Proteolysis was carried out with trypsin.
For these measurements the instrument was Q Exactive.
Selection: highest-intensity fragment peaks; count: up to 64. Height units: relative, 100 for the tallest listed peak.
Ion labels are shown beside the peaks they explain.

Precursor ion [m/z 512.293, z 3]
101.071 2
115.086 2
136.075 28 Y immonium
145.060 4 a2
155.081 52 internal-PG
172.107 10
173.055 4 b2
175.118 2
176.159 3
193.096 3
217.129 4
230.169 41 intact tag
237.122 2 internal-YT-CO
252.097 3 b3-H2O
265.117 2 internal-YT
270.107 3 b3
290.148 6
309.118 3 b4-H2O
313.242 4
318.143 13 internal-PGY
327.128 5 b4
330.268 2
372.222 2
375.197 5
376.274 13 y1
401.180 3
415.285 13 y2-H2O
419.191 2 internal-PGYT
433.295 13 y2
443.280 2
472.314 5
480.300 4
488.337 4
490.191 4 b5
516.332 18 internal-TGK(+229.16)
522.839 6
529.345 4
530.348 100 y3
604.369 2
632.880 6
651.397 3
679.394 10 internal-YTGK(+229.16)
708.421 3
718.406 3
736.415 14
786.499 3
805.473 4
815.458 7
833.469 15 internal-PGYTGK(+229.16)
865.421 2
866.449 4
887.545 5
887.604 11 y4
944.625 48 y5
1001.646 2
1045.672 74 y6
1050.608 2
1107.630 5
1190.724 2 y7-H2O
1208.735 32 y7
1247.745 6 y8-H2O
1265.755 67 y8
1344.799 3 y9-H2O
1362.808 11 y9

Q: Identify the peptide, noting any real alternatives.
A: GDPGYTGK(+229.16)PGK(+229.16) (confident)

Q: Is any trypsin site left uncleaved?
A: Zero missed sites.

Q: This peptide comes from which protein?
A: Uncharacterized protein (NEMVEDRAFT_v1g222512, A7T5A0), residues 165 to 175.

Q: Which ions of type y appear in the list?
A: y1, y2, y3, y4, y5, y6, y7, y8 and y9.